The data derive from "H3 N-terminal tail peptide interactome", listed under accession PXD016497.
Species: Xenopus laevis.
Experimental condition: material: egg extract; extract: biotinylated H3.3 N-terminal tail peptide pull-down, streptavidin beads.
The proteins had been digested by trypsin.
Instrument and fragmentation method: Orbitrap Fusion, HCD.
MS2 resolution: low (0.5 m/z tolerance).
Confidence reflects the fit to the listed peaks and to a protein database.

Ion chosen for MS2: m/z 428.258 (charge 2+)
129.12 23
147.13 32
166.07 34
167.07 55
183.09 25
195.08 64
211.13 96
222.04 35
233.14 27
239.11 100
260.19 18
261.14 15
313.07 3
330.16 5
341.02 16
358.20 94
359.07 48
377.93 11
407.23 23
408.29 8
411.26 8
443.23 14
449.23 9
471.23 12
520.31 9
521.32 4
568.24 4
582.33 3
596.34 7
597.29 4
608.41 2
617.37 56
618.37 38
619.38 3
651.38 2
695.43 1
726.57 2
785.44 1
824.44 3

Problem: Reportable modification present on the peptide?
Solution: Negative.

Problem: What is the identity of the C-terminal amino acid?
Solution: Lysine, written K.

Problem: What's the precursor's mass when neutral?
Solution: (m/z − 1.00728) × 2 = 854.501 Da.

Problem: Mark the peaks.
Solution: y1 = 147.13, y2 = 260.19, y3 = 407.23, y4 = 520.31, y5 = 617.37, y6++ = 377.93, b2 = 239.11, b4 = 449.23, b5 = 596.34, y1-H2O = 129.12, a2 = 211.13, a5 = 568.24, y3 iso1 = 408.29

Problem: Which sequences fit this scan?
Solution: THPLFIK (99%)

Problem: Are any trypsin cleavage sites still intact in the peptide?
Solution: Zero.